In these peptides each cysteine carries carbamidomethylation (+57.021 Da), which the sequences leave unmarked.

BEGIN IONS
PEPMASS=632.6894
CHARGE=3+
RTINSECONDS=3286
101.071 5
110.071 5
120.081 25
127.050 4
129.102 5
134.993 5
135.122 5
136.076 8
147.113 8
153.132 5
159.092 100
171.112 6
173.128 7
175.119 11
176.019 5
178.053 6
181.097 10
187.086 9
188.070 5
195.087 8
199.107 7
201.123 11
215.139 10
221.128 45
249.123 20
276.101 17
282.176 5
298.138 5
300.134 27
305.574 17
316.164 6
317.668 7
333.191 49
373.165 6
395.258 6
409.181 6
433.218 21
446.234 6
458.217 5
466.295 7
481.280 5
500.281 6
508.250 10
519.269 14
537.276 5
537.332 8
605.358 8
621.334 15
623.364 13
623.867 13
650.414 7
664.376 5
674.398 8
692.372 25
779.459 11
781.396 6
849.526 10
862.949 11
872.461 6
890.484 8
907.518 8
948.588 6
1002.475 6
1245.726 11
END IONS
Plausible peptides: {"GHVDVLAPTVQELAALEK[Label:13C(6)]": "confident"}
Intensity explained: 19%; Source protein: ATP-dependent RNA helicase DDX1 (Ddx1, Q91VR5); Residues: 703-720; Taxon: Mus musculus; Observed mass: 1895.046 Da; Stretches of unproven order: G1-H2, V3-D4, P8-V10
Labelled peaks:
mz,ion
101.071,imm. Q
110.071,imm. H
135.122,y1-H2O
153.132,y1
195.087,b2
282.176,y2
395.258,y3
409.181,b4
466.295,y4
508.250,b5
537.332,y5
621.334,b6
650.414,y6
664.376,a7
692.372,b7
779.459,y7
872.461,b17^2+
907.518,y8

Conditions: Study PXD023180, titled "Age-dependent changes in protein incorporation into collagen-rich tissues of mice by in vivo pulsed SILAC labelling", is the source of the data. The sample was obtained from Mus musculus. Conditions of this sample: treatment: pulsed SILAC heavy lysine diet. The proteins had been digested by trypsin. Tandem mass spectra were obtained by HCD.